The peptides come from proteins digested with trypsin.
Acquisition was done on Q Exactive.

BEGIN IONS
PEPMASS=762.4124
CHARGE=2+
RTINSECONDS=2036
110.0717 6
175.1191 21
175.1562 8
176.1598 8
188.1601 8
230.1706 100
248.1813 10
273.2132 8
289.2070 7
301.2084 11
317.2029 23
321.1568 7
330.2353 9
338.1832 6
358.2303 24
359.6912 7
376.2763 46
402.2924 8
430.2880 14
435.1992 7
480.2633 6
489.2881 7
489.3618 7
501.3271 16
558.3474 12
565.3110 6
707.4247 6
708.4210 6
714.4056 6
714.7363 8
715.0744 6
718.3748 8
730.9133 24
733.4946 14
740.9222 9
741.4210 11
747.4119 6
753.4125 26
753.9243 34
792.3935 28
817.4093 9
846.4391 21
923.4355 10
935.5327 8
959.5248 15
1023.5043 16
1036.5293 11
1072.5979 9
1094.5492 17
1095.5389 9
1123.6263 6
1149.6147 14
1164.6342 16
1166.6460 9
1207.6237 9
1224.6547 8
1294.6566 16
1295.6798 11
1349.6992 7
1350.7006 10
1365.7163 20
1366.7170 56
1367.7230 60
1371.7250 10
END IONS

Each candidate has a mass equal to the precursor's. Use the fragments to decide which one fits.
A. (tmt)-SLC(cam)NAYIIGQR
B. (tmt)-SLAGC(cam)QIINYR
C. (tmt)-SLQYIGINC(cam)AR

The answer is B, (tmt)-SLAGC(cam)QIINYR.

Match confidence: high
Labelled peaks:
230.1706 → whole tag
753.4125 → precursor-18(2+)
317.2029 → b(1)
175.1191 → y(1)
846.4391 → b(6)
1094.5492 → y(9)
501.3271 → b(3)
1023.5043 → y(8)
959.5248 → b(7)
430.2880 → b(2)
558.3474 → b(4)
1350.7006 → b(10) M+1
1207.6237 → y(10)
1072.5979 → b(8)
402.2924 → a(2)
718.3748 → b(5)
1349.6992 → b(10)
435.1992 → y(3)-17
321.1568 → y(2)-17
289.2070 → a(1)
565.3110 → y(4)
338.1832 → y(2)